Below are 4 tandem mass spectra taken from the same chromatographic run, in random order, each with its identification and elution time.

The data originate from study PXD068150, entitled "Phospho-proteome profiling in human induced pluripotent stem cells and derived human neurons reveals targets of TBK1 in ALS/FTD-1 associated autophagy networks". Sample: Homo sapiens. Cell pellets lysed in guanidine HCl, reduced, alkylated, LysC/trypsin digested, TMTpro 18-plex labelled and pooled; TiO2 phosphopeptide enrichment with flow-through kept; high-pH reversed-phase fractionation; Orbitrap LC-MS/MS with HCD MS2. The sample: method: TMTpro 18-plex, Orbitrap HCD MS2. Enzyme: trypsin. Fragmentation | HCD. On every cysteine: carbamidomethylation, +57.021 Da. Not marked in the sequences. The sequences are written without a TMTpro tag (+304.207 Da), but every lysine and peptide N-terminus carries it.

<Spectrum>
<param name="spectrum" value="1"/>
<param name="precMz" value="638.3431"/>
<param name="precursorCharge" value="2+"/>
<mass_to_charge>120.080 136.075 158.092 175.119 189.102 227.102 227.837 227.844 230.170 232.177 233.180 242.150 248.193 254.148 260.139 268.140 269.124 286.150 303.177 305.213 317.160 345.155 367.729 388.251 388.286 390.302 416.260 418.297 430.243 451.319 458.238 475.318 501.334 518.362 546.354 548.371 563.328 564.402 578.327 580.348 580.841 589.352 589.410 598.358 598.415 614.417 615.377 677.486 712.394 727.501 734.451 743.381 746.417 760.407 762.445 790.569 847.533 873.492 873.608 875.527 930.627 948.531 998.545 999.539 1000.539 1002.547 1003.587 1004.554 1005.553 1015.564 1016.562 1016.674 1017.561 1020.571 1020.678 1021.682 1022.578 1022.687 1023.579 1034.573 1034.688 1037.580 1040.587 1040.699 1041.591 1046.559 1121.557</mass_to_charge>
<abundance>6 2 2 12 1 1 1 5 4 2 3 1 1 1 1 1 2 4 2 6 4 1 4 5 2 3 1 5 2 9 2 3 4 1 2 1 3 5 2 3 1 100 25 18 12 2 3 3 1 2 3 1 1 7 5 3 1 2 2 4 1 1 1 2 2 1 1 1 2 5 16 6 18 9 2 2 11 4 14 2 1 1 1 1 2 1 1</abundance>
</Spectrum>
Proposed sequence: IGAS(ph)FLQR (almost certain, 99%)
Peaks accounted for: 175.119 -> y1 +R; 303.177 -> y2 +Q; 416.260 -> y3 +L; 563.328 -> y4 +F; 418.297 -> b1 +I; 475.318 -> b2 +G; 546.354 -> b3 +A; 158.092 -> y1-NH3; 286.150 -> y2-NH3; 760.407 -> y7-H3PO4; 615.377 -> b4-H3PO4; 762.445 -> b5-H3PO4; 875.527 -> b6-H3PO4; 1003.587 -> b7-H3PO4; 390.302 -> a1; 518.362 -> a3; 589.352 -> precursor-H3PO4++; 120.080 -> immonium F; 305.213 -> tag ion
RT (min): 167.6

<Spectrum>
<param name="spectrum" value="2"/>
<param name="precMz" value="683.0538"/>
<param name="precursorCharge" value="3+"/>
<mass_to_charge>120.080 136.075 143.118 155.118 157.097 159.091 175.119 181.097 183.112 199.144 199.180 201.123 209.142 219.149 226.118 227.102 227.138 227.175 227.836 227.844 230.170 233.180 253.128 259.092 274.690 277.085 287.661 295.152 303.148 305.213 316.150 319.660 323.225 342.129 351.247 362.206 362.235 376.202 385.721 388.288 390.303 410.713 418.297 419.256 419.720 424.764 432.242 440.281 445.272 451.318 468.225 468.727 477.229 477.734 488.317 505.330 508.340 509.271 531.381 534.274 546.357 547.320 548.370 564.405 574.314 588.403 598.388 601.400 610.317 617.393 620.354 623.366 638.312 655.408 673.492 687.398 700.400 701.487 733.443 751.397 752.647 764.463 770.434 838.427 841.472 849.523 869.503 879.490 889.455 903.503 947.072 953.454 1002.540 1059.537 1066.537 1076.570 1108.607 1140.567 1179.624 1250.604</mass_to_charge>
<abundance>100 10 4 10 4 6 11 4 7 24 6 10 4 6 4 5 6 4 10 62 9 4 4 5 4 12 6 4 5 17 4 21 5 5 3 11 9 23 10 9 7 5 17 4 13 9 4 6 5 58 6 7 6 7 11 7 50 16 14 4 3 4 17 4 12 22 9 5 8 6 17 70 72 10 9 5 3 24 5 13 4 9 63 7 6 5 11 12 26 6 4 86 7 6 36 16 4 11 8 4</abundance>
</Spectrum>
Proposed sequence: GM(ox)ELSDLIVFNGK (highly likely, 95%)
Peaks accounted for: 451.318 -> y1 +K; 508.340 -> y2 +G; 362.235 -> b1 +G; 509.271 -> b2 +M(ox); 638.312 -> b3 +E; 751.397 -> b4 +L; 838.427 -> b5 +S; 953.454 -> b6 +D; 1066.537 -> b7 +L; 1179.624 -> b8 +I; 445.272 -> b2-CH4SO; 574.314 -> b3-CH4SO; 687.398 -> b4-CH4SO; 889.455 -> b6-CH4SO; 1002.540 -> b7-CH4SO; 610.317 -> a3; 316.150 -> int. LSD; 120.080 -> immonium F; 305.213 -> tag ion
Another precursor seems to contribute: IIGIM(ox)EEVADGFK (3+), giving 531.381 -> b2; 588.403 -> b3; 598.388 -> y2; 655.408 -> y3; 701.487 -> b4; 770.434 -> y4; 841.472 -> y5
RT (min): 188.5

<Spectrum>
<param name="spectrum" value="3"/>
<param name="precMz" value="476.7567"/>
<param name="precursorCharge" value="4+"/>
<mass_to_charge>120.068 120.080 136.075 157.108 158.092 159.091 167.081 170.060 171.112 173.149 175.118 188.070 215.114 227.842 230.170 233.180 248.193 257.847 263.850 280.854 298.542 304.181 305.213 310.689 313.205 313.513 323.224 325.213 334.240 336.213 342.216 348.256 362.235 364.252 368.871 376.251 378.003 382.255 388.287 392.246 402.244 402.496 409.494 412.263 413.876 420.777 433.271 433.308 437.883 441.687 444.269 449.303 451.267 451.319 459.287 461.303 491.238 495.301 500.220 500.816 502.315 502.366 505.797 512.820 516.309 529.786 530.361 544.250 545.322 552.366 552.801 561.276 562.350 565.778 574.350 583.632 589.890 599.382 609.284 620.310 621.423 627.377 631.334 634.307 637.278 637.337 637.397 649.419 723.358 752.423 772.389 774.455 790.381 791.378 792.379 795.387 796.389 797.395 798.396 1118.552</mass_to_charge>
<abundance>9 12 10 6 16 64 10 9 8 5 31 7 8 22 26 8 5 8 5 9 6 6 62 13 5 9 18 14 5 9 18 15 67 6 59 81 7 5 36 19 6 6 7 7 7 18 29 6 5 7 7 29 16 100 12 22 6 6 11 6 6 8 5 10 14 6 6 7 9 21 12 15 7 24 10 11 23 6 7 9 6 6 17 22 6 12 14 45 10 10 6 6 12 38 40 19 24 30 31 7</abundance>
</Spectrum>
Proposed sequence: GPGDGGNRDHWK (almost certain, 99%)
Peaks accounted for: 451.319 -> y1 +K; 637.397 -> y2 +W; 774.455 -> y3 +H; 637.337 -> y8++; 723.358 -> y10++ +GD; 362.235 -> b1 +G; 459.287 -> b2 +P; 516.309 -> b3 +G; 631.334 -> b4 +D; 565.778 -> b9++; 634.307 -> b10++ +H; 433.308 -> y1-H2O; 310.689 -> y2-NH3++; 334.240 -> a1; 159.091 -> immonium W; 305.213 -> tag ion
RT (min): 85.7

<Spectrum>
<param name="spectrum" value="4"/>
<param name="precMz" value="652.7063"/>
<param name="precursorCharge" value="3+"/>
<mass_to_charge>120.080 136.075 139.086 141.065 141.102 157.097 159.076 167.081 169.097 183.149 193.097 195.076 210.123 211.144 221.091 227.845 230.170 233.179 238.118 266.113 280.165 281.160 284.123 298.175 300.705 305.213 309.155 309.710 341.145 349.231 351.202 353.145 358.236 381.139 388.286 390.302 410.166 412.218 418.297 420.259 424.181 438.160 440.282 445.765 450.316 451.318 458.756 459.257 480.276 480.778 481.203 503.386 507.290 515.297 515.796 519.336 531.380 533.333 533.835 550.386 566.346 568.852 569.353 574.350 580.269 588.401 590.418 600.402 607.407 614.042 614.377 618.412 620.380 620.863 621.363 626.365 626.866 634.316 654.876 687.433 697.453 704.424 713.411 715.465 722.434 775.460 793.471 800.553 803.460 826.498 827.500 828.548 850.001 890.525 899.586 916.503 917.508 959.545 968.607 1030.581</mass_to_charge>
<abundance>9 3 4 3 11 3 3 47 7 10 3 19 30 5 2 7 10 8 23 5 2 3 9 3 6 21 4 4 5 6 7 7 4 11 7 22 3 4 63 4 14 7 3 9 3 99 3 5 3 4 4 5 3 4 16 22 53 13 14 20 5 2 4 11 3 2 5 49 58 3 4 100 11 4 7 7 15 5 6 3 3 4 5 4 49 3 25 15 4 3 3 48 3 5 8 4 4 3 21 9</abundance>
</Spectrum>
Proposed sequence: LISPLAS(ph)PADGVK (almost certain, 99%)
Peaks accounted for: 451.318 -> y1 +K; 550.386 -> y2 +V; 607.407 -> y3 +G; 722.434 -> y4 +D; 793.471 -> y5 +A; 890.525 -> y6 +P; 445.765 -> y6++; 418.297 -> b1 +L; 531.380 -> b2 +I; 618.412 -> b3 +S; 715.465 -> b4 +P; 828.548 -> b5 +L; 899.586 -> b6 +A; 704.424 -> y4-H2O; 775.460 -> y5-H2O; 959.545 -> y7-H3PO4; 480.276 -> y7-H3PO4++; 1030.581 -> y8-H3PO4; 515.796 -> y8-H3PO4++; 620.863 -> y10-H3PO4++; 600.402 -> b3-H2O; 697.453 -> b4-H2O; 968.607 -> b7-H3PO4; 390.302 -> a1; 503.386 -> a2; 590.418 -> a3; 800.553 -> a5; 141.102 -> int. PA-CO; 157.097 -> int. GV; 169.097 -> int. PA; 183.149 -> int. PL-CO; 211.144 -> int. PL; 280.165 -> int. ISP-H2O; 284.123 -> int. PAD; 298.175 -> int. ISP; 341.145 -> int. PADG; 305.213 -> tag ion
RT (min): 185.4